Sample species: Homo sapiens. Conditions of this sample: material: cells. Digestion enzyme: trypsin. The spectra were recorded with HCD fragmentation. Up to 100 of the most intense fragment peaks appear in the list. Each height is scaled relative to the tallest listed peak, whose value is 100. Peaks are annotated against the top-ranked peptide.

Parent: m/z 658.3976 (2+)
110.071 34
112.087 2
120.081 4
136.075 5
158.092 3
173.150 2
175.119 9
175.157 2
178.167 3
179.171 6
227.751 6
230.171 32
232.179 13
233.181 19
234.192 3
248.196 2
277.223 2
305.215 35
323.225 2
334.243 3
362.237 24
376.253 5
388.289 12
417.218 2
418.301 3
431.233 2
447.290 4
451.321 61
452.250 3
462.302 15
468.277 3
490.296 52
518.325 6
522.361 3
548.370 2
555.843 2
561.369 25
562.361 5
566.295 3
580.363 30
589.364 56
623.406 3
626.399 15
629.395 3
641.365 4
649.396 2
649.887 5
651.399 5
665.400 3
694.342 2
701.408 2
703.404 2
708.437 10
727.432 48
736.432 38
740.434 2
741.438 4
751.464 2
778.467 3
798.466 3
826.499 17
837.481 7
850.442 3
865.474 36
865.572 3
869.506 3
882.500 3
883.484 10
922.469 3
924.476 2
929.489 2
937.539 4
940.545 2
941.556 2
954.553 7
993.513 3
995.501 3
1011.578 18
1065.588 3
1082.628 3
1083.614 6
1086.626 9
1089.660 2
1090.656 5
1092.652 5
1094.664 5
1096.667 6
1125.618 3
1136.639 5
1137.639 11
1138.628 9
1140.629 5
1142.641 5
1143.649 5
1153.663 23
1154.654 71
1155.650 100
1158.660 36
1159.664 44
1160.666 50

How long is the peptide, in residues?
Residues: 7.

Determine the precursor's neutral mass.
The calculation (m/z − 1.00728) × 2 returns 1314.781 Da.

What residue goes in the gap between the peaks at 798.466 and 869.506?
Taking the difference yields 71.040, in agreement with alanine (A), residue mass 71.037.

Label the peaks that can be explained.
imm(F) (120.08) | intact tag (305.22) | b1+ (376.25) | b2+ (447.29) | y1+ (451.32) | b3+ (518.33) | y2-H2O+ (562.36) | y2+ (580.36) | prec-H2O++ (649.40) | prec-NH3++ (649.89) | y3+ (651.40) | b4+ (665.40) | a5+ (708.44) | b5+ (736.43) | y4+ (798.47) | a6+ (837.48) | b6+ (865.47) | y5+ (869.51) | y6+ (940.55) | y6+ M+1 (941.56)

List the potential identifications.
  [+304.2071]-AAAFAEK[+304.2071] 0.99

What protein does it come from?
PRELI domain containing protein 3B (PRELID3B, Q9Y3B1), residues 188 to 194 (not unique: other genes encoding it, 1).

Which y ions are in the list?
y1, y2, y3, y4, y5 and y6.

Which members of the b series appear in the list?
b1, b2, b3, b4, b5 and b6.

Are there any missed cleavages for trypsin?
No missed cleavages.